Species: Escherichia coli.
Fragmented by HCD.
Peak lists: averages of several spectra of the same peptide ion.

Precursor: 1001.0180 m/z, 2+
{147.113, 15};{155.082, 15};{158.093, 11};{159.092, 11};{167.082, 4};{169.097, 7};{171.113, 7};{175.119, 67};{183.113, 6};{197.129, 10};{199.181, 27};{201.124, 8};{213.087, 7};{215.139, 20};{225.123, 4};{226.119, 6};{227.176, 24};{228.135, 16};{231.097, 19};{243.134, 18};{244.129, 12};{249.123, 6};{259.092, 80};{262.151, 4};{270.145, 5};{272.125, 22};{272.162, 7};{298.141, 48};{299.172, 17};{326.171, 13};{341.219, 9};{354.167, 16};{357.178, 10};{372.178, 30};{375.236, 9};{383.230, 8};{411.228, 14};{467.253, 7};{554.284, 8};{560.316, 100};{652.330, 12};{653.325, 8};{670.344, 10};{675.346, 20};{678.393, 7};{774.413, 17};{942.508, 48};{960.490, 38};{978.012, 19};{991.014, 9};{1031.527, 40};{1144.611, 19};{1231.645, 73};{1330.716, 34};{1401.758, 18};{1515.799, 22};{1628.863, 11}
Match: EEILN[Deamidated]AVSLAWVDGQSLR [0.99]
Modified residues: deamidation on N5; Cleavages seen: 13 of 17; Protein: 2-methylcitrate dehydratase (prpD, P77243); Residues: 192-209; Taxon: Escherichia coli; Residues the ladder does not order: L4-N5, G14-Q15, S16-L17
Fragment annotation: y1-NH3 158.093; immonium W 159.092; internal AV 171.113; y1 175.119; internal SL-H2O 183.113; internal IL-CO 199.181; internal SL 201.124; internal EI-CO 215.139; internal EI-H2O 225.123; internal IL 227.176; a2 231.097; internal EI 243.134; b2 259.092; internal VDG 272.125; internal SLA 272.162; b3-H2O 354.167; b3 372.178; y3 375.236; b4-H2O 467.253; y5 560.316; y6 675.346; y7 774.413; y8 960.490; y9 1031.527; y10 1144.611; y11 1231.645; y12 1330.716; y13 1401.758